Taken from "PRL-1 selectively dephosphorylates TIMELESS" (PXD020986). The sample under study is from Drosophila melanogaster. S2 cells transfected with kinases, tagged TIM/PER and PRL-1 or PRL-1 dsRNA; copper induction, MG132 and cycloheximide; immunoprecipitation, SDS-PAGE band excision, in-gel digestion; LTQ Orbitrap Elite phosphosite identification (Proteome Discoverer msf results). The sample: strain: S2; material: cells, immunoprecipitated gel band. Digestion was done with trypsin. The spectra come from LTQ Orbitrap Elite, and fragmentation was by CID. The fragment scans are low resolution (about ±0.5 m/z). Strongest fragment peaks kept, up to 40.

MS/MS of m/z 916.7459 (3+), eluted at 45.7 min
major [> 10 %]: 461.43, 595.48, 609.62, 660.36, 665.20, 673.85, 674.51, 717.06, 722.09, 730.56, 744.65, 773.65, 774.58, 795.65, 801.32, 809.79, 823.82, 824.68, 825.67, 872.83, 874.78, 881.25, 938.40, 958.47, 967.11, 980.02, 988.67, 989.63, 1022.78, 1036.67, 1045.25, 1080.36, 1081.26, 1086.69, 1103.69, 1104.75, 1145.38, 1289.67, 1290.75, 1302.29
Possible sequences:
1. GGNANEDHH(cam)EVELWDNTIAQNAEK (confidence 20%)
2. GGNANEDH(cam)HEVELWDNTIAQNAEK (confidence 15%)
3. GGNANEDHHE(cam)VELWDNTIAQNAEK (confidence 10%)
4. GGNANED(cam)HHEVELWDNTIAQNAEK (confidence 10%)
Localization is not certain.
Neutral mass: 2747.216 Da
Annotated peaks (first sequence): y4 (461.43) | b11^2 (609.62) | y6 (660.36) | b12^2 (673.85) | b13^2 (730.56) | y7 (773.65) | y7 iso1 (774.58) | b8 or b21-H2O^3 (795.65) | b14^2 (823.82) | y8 (874.78) | y9 (988.67) | b18^2 (1045.25) | y10-NH3 (1086.69) | y10 (1103.69) | y10 iso1 (1104.75) | y11 (1289.67) | y11 iso1 (1290.75)